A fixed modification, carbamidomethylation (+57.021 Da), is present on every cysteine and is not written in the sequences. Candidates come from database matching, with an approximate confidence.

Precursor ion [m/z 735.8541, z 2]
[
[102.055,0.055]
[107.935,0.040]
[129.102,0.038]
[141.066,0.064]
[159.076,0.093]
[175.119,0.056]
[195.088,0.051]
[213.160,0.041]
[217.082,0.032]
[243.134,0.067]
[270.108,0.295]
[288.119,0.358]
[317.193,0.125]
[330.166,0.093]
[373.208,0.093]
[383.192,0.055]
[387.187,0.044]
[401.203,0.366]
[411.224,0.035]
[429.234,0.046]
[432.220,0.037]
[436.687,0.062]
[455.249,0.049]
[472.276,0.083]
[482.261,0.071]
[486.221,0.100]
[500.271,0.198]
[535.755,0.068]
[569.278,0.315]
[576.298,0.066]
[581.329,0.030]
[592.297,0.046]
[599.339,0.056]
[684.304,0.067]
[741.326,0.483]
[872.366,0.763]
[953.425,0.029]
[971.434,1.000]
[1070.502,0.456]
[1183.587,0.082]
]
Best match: ASELVVMGDHDAAR
Confidence in the match: 99%
PTMs: none
Formula: C60H99N19O22S
Theoretical neutral mass: 1469.6933 Da
Mass error: +0.3 ppm
Cleavages seen: 11 of 13
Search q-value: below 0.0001
Protein match: Myomesin-3 (MYOM3, Q5VTT5)
Organism: Homo sapiens
Residues the ladder does not order: A1-S2
Ions assigned: 175.119 is y1, 317.193 is y3, 432.220 is y4, 569.278 is y5, 684.304 is y6, 741.326 is y7, 872.366 is y8, 436.687 is y8(2+), 971.434 is y9, 486.221 is y9(2+), 1070.502 is y10, 535.755 is y10(2+), 1183.587 is y11, 592.297 is y11(2+), 159.076 is b2, 288.119 is b3, 401.203 is b4, 500.271 is b5, 599.339 is b6, 953.425 is y9-18, 141.066 is b2-18, 270.108 is b3-18, 383.192 is b4-18, 482.261 is b5-18, 581.329 is b6-18, 373.208 is a4, 472.276 is a5, 213.160 is internal LV, 217.082 is internal SE, 243.134 is internal EL, 330.166 is internal SEL, 429.234 is internal SELV, 102.055 is imm E

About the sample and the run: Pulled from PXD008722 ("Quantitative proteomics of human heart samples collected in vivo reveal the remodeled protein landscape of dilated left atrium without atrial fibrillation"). The sample was obtained from Homo sapiens. The peptides result from digestion with trypsin. The instrument was Q Exactive, and the fragmentation method was HCD.